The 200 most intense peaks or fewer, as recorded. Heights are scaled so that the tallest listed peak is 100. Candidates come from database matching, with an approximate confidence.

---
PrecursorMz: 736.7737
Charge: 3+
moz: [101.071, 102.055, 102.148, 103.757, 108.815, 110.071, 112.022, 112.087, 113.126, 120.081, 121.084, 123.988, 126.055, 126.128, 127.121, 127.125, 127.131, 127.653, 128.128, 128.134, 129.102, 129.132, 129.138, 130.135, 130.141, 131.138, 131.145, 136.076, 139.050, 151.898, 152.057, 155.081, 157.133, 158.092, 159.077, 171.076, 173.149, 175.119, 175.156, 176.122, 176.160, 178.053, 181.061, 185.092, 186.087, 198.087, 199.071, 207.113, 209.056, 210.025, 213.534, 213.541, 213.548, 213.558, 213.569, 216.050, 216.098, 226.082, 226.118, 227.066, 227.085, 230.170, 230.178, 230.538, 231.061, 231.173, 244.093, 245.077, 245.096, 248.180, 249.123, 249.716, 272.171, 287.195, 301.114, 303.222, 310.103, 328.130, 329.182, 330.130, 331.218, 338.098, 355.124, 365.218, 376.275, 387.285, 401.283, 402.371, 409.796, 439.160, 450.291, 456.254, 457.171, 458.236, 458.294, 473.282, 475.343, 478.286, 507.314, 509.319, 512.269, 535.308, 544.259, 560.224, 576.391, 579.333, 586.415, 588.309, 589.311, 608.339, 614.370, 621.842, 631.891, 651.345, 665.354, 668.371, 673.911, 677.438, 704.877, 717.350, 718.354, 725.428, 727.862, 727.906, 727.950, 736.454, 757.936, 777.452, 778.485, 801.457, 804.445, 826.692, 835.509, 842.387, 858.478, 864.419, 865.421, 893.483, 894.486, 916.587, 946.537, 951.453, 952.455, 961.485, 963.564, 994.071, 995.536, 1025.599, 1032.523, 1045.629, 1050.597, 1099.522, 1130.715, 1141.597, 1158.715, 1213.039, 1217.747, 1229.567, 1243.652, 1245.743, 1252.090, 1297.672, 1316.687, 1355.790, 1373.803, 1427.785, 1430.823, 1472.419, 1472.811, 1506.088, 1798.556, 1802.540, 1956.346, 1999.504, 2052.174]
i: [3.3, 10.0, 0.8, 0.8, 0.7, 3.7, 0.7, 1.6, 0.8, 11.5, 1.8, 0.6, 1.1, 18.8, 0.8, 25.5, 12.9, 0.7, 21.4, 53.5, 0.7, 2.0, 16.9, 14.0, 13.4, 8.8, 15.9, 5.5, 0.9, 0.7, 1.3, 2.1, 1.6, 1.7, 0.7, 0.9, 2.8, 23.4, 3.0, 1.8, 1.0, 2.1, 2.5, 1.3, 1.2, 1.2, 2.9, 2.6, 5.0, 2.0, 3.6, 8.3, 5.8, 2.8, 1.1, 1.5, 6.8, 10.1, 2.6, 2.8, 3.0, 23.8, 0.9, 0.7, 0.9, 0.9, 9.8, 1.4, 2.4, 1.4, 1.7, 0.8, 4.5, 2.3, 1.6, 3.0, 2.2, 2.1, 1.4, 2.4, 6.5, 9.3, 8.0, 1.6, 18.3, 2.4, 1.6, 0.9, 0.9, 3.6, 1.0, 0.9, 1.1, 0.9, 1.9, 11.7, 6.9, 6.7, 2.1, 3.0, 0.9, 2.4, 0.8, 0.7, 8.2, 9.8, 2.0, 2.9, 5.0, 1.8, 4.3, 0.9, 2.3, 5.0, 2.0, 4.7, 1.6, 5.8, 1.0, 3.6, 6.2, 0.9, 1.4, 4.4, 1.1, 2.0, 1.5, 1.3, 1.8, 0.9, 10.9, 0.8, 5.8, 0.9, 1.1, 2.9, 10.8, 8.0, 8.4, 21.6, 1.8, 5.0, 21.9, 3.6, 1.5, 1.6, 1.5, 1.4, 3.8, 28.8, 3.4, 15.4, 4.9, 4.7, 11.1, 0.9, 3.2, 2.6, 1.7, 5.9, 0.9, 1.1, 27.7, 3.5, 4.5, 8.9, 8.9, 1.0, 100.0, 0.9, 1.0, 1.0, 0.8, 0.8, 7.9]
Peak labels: y1 376.275, y2 475.343, y3 576.391, y4 677.438, y5 778.485, y6 835.509, y7 963.564, y8 1050.597, b3²⁺ 401.283, b4 916.587, b5 1045.629, b6 1158.715, b7 1245.743, b8 1373.803, b9 1430.823, y7-NH3 946.537, y7-H2O²⁺ 473.282, b7-H2O²⁺ 614.370, b8-H2O 1355.790, b12-H2O²⁺ 858.478, a6 1130.715, a7 1217.747, int(LSQ) 329.182, Imm-Q 101.071, Imm-E 102.055, whole tag 230.170, reporter 126.128, reporter 127.121, reporter 127.125, reporter 127.131, reporter 128.128, reporter 128.134, reporter 129.132, reporter 129.138, reporter 130.135, reporter 130.141, reporter 131.138, reporter 131.145
Peptide: [+229.1629]-K[+229.1629]TLDELSQGTTTVK[+229.1629], probability 0.98
PTMs: a TMT 6/10/11-plex tag on the N-terminus, a TMT 6/10/11-plex tag on K1 and a TMT 6/10/11-plex tag on K14
Formula: C88[13C]12H173N20[15N]3O31
Bond coverage: 11 of 13
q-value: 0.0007
Observed mass: 2207.299 Da

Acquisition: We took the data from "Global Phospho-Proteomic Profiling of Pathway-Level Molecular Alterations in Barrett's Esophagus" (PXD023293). The material is from Homo sapiens. Enzyme: trypsin. The mass spectrometer used for acquisition was Q Exactive HF-X. Fragment m/z values are singly charged equivalents where a charge could be assigned, and as recorded otherwise.